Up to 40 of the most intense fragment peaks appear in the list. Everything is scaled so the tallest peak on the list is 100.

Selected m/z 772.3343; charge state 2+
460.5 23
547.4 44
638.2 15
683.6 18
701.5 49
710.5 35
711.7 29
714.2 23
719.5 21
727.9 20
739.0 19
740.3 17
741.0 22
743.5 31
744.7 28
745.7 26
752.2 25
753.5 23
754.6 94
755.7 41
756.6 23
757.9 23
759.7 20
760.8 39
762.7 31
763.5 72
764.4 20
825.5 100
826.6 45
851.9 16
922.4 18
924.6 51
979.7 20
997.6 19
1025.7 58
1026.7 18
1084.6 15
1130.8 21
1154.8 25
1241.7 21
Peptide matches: {"GGSTSETVDYSGGGGGR": "confident"}
Mods: none
Elemental formula: C60H94N20O28
Calculated monoisotopic mass: 1542.6546 Da
Bond coverage: 8 of 16
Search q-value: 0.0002
Protein's organism: Selaginella moellendorffii
Precursor neutral mass: 1542.654 Da
Assignments: 460.5 [y6] | 547.4 [y7] | 710.5 [y8] | 825.5 [y9] | 924.6 [y10] | 1025.7 [y11] | 1154.8 [y12] | 1241.7 [y13] | 719.5 [b8] | 997.6 [b10] | 1084.6 [b11] | 701.5 [b8-H2O] | 763.5 [precursor-H2O 2+] | 826.6 [y9 M+1] | 1026.7 [y11 M+1]

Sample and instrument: Taxon: Selaginella moellendorffii. The sample: run type: fraction series; material: green tissue; extract: native protein extract, size exclusion chromatography; fraction: SEC fraction 05. Enzymatic digestion was performed using trypsin. Mass spectrometer: Orbitrap Fusion Lumos. Expect fragment mass errors of up to 0.5 m/z.